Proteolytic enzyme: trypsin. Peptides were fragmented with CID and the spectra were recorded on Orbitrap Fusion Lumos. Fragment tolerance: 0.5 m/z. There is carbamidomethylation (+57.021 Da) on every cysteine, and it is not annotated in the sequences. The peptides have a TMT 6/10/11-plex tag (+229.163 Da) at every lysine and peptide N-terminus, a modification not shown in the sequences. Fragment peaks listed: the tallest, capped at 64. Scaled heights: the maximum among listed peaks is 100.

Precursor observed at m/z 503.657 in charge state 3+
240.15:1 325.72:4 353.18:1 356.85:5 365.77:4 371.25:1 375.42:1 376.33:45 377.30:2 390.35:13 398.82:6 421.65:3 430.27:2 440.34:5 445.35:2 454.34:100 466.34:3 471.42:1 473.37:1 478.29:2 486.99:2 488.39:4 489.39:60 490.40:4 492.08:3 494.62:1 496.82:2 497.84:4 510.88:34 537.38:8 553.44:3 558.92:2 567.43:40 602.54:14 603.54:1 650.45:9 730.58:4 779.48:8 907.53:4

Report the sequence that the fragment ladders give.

Given a precursor m/z of 503.657 and a charge of 3+, the neutral mass equals 1507.949 Da.

From the C-terminus, the y series, with water plus one proton (19.018) as its origin:
y1 376.33: +357.31 = K(+229.16)
y2 489.39: +113.06 = L/I
y3 602.54: +113.15 = L/I
y4 730.58: +128.04 = Q
Step from the last y ion to MH+: 778.38 = an unread stretch

In the b series, reading runs from the N-terminus and begins at a proton (1.007):
b2 466.34: +465.33 = a gap that may be H + V, after taking off the terminal +229.16 (this step gives no order)
b3 537.38: +71.04 = A
b4 650.45: +113.07 = L/I
b5 779.48: +129.03 = E
b6 907.53: +128.05 = Q
Delta mass, final b ion to full peptide (MH+ minus water): 583.42 = an unread stretch

Result: <465.33>ALEQLLK, incomplete where a mass is shown. Any L could be I.

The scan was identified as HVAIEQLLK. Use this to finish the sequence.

(tmt)-HV accounts for the 465.33 gap (calc. 465.290).
Total: 1507.949 Da calculated, 1507.949 Da from the precursor.

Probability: 0.99
Interpreted peaks: 325.72 b4++; 365.77 y4++; 376.33 y1; 377.30 y1 M+1; 390.35 b5++; 430.27 y5++; 454.34 b6++; 466.34 b2; 486.99 y6++; 489.39 y2; 490.40 y2 M+1; 497.84 precursor-H2O+++; 510.88 b7++; 537.38 b3; 567.43 b8++; 602.54 y3; 603.54 y3 M+1; 650.45 b4; 730.58 y4; 779.48 b5; 907.53 b6